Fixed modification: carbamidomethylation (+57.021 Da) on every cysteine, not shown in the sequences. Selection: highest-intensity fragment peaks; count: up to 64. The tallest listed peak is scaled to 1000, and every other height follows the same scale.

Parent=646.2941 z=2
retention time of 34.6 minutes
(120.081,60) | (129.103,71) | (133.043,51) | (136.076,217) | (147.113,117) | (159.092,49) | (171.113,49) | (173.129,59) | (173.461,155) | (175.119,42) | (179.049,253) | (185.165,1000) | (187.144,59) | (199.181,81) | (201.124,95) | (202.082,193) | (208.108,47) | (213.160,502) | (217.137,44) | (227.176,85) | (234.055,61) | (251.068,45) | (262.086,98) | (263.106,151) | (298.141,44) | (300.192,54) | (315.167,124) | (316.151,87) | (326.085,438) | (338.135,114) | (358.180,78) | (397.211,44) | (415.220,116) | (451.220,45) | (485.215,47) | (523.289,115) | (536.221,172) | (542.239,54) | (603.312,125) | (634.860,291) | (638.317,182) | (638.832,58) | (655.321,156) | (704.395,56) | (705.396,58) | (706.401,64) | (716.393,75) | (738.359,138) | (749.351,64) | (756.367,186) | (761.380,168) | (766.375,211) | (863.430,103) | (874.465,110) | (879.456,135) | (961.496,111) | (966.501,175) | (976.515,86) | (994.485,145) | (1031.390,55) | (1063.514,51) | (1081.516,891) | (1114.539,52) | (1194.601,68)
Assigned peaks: y2 326.085; y1 179.049; b7 756.367; b9 966.501; y4 536.221; b6 655.321; b7-18 738.359; y2-64 262.086; immonium F 120.081; b5 542.239; immonium C(cam) 133.043; b4 485.215
Proposed sequence: AFEHGITPIM(ox)C
Confidence in the match: 75%
Other candidates: AFEHGLTPIM(ox)C 25%
The I/L forms fit the peaks equally well.
Precursor neutral mass: 1290.574 Da

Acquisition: Enzymatic digestion was performed using trypsin. The instrument was Orbitrap Fusion, and the fragmentation method was HCD.